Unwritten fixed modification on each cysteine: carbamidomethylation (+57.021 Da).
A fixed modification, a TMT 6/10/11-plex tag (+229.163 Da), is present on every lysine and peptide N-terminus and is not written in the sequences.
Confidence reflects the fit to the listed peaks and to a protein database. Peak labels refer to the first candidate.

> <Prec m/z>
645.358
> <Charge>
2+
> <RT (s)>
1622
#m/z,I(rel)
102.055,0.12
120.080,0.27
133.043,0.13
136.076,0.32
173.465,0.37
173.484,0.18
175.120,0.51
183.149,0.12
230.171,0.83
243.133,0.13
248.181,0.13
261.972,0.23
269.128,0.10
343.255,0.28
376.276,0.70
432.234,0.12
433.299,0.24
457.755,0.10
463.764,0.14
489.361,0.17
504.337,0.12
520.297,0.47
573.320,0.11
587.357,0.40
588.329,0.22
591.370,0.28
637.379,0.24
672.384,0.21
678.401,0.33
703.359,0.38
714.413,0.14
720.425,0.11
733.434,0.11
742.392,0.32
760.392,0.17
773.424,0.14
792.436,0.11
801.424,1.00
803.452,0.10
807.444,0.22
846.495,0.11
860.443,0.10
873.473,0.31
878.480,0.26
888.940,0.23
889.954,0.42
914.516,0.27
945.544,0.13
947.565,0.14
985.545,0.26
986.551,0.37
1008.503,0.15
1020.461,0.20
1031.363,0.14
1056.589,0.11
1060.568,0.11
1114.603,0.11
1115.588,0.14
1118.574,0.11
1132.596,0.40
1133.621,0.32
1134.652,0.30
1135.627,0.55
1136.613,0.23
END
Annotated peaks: 175.120 y1 | 587.357 y5 | 343.255 b1 | 588.329 b3 | 703.359 b4 | 760.392 b5 | 873.473 b6 | 986.551 b7 | 1115.588 b8 | 102.055 imm E | 230.171 intact tag
ID: LNMDGLLER
How sure: 0.98
Modified residues: only the fixed ones; Molecular formula: C52[13C]4H97N14[15N]O17S; Cleavages seen: 7 of 8; Protein match: Uncharacterized protein (CHLRE_01g058886v5, A0A2K3E8F6); Position in protein: 274-282; Precursor neutral mass: 1288.701 Da; Residues the ladder does not order: N2-M3
Another precursor seems to contribute: ELAEELAAAESSQK (3+), giving 376.276 y1 | 504.337 y2 | 591.370 y3 | 678.401 y4 | 801.424 b5 | 807.444 y5 | 878.480 y6 | 985.545 b7

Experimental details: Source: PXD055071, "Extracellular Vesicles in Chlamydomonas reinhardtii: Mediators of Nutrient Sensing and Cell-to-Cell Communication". The specimen is from Chlamydomonas reinhardtii. Digestion enzyme: trypsin. The mass spectrometer used was Orbitrap Fusion, with HCD as the fragmentation method.